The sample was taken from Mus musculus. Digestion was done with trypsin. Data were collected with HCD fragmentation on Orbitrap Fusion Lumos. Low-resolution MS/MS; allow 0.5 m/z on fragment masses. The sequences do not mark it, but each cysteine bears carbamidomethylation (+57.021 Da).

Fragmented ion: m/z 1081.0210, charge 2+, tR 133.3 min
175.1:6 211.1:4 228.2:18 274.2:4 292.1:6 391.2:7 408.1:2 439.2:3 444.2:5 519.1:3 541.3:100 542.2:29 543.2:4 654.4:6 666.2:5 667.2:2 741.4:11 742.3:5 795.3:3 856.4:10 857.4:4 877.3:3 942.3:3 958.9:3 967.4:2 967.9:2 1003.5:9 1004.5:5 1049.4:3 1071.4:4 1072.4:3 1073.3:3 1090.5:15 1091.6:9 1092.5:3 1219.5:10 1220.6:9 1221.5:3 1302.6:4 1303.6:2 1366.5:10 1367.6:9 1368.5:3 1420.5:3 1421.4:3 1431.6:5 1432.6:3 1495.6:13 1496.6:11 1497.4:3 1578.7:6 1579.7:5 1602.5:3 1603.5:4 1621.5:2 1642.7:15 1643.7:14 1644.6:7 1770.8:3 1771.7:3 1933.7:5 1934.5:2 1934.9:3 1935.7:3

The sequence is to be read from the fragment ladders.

The precursor sits at m/z 1081.0210 with charge 2+, so the neutral mass is 2160.027 Da.

y ions in order from the C-terminus, measured from water plus a proton (19.018):
y1 175.1: +156.1 = R
y2 274.2: +99.1 = V
y4 444.2: +170.0 = a gap that could be A + V, or G + L/I
y5 541.3: +97.1 = P
y6 654.4: +113.1 = L/I
y7 741.4: +87.0 = S
y8 856.4: +115.0 = D
y9 1003.5: +147.1 = F
y10 1090.5: +87.0 = S
y11 1219.5: +129.0 = E
y12 1366.5: +147.0 = a mass that would fit F, or M(+15.99)
y13 1495.6: +129.1 = E
y14 1642.7: +147.1 = F
y15 1770.8: +128.1 = K/Q
Remaining mass between the last y ion and MH+: 390.2 = an unread stretch

Take a proton (1.007) as the start and read the b series from the N-terminus:
b2 228.2: +227.2 = a gap that could be A + R, or K/Q + V, or L/I + N
b3 391.2: +163.0 = Y
b4 519.1: +127.9 = K/Q
b5 666.2: +147.1 = F
b6 795.3: +129.1 = E
b7 942.3: +147.0 = a mass that would fit F, or M(+15.99)
b8 1071.4: +129.1 = E
b 1420.5: +349.1 = a gap that could be W + Y

Result: <227.2>Y(K/Q)FE<147.0>ESFDSLP<170.0>VR, incomplete where a mass is shown. Read L as L or I.

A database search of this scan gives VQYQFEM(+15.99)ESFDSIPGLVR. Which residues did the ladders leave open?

The gap of 227.2 is VQ, calculated 227.127.
The gap of 147.0 is M(+15.99), calculated 147.035.
The gap of 170.0 is GL, calculated 170.106.
Whole peptide: calculated 2160.020 Da, measured 2160.027.

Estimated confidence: firm
Explained peaks: 541.3 [y5], 542.2 [y5 M+1], 228.2 [b2], 1090.5 [y10], 1642.7 [y14], 1643.7 [y14 M+1], 1495.6 [y13], 1496.6 [y13 M+1], 741.4 [y7], 1219.5 [y11], 856.4 [y8], 1366.5 [y12], 1091.6 [y10 M+1], 1367.6 [y12 M+1], 1220.6 [y11 M+1], 1003.5 [y9], 391.2 [b3], 175.1 [y1], 654.4 [y6], 1004.5 [y9 M+1], 666.2 [b5], 742.3 [y7 M+1], 444.2 [y4], 274.2 [y2], 211.1 [b2-NH3], 1071.4 [b8], 857.4 [y8 M+1], 1603.5 [b13-NH3], 519.1 [b4], 1770.8 [y15], 1771.7 [y15 M+1], 1602.5 [b13-H2O], 1420.5 [b11], 795.3 [b6], 942.3 [b7], 1421.4 [b11 M+1], 967.4 [y16 2+], 667.2 [b5 M+1]